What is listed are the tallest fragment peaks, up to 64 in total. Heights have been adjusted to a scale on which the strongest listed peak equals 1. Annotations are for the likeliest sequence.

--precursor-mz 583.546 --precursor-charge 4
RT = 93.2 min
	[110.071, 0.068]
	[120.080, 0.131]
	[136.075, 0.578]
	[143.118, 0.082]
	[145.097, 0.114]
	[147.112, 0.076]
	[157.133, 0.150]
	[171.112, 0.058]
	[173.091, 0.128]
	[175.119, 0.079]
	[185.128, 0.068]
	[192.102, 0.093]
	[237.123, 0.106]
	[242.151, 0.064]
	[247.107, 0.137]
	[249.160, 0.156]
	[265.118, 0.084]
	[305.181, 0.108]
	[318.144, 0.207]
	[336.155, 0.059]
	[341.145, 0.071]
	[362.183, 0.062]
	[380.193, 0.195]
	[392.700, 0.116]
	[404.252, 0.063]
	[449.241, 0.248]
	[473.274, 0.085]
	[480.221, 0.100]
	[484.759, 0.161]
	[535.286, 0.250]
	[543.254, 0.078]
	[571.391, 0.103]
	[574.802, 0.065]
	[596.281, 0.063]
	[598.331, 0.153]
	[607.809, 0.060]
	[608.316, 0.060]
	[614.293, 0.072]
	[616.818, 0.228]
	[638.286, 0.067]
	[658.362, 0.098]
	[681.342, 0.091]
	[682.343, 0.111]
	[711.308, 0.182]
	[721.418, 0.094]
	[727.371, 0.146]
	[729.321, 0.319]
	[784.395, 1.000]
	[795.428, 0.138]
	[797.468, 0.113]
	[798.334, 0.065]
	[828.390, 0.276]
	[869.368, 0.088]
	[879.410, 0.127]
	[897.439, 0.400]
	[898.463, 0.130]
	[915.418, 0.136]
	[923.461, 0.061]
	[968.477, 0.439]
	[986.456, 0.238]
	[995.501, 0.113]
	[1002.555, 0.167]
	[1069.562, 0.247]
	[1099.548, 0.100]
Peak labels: [(784.395, "y8"), (136.075, "imm(Y)"), (729.321, "b6"), (828.390, "b7"), (535.286, "y11++"), (449.241, "y9++"), (1069.562, "y11"), (986.456, "b9"), (616.818, "y12++"), (318.144, "internal YTA-H2O"), (380.193, "b3"), (711.308, "b6-H2O"), (484.759, "y10++"), (598.331, "y6"), (157.133, "internal AL-CO"), (727.371, "y7"), (247.107, "internal YT-H2O"), (915.418, "b8"), (173.091, "internal TA"), (392.700, "y8++"), (145.097, "internal TA-CO"), (305.181, "y3"), (237.123, "internal YT-CO"), (1099.548, "b10"), (265.118, "internal YT"), (143.118, "internal IG-CO"), (543.254, "b4"), (147.112, "y1"), (614.293, "b5"), (110.071, "imm(H)"), (185.128, "internal AL"), (242.151, "internal AIG"), (404.252, "y4"), (596.281, "b5-H2O"), (362.183, "b3-H2O"), (608.316, "y12-H2O++ isotope"), (607.809, "y12-H2O++"), (336.155, "internal YTA"), (171.112, "internal IG")]
Sequence: ELHYADVSALYTAIGEGHVSAK
Certainty: 0.99
Modified residues: none
Intensity explained: 67%
Bond coverage: 17 of 21
Organism: Mycobacterium tuberculosis

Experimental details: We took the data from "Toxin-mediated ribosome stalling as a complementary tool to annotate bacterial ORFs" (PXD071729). The biological source of the sample is Mycobacterium tuberculosis H37Rv. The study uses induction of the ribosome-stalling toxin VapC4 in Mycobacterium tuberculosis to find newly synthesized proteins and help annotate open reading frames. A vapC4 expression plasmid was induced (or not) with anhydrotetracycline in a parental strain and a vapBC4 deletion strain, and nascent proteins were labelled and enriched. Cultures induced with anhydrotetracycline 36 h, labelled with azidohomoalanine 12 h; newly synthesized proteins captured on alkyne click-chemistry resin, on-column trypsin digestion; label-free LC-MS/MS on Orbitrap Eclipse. Cleaved with trypsin. The data come from Orbitrap Eclipse.